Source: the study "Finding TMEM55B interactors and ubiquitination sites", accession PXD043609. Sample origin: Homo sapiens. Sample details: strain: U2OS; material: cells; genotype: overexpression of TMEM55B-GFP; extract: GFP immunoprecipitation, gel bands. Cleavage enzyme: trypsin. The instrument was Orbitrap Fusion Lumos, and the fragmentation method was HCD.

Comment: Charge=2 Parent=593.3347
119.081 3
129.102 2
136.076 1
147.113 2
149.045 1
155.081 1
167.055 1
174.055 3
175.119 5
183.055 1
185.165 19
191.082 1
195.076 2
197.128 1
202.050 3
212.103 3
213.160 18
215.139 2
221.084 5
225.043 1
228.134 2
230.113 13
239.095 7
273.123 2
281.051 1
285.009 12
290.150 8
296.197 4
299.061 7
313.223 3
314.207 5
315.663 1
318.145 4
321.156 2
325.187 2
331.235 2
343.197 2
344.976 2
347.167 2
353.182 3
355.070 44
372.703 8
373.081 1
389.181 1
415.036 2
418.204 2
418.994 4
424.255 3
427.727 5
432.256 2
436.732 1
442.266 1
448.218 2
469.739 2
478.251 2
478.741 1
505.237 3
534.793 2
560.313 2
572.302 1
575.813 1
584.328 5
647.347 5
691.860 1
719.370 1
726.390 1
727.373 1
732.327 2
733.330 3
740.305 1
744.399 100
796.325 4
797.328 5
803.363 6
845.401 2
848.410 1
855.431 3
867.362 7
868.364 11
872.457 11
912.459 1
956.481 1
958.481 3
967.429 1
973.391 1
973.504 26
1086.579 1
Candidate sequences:
1) VLTQPSQSAVR: very strong
PTMs: none
Formula: C50H88N16O17
Monoisotopic mass: 1184.6513 Da
Explained intensity: 57%
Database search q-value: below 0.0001
Stretches of unproven order: S8-V10
Fragment assignments:
y(1)+	175.119
a(2)+	185.165
internal-LT-H2O	197.128
internal-TQ-H2O	212.103
b(2)+	213.160
internal-LT	215.139
internal-TQ	230.113
b(3)-H2O+	296.197
b(3)+	314.207
y(6)-NH3++	315.663
internal-LTQ-H2O	325.187
internal-LTQ	343.197
y(7)++	372.703
b(4)-H2O+	424.255
y(8)-H2O++	427.727
y(4)+	432.256
y(8)++	436.732
b(4)+	442.266
y(9)-H2O++	478.251
y(9)-NH3++	478.741
y(10)-H2O++	534.793
y(5)+	560.313
parent-H2O++	584.328
y(6)+	647.347
y(7)-H2O+	726.390
y(7)-NH3+	727.373
y(7)+	744.399
y(8)-NH3+	855.431
y(8)+	872.457
y(9)-NH3+	956.481
y(9)+	973.504
y(10)+	1086.579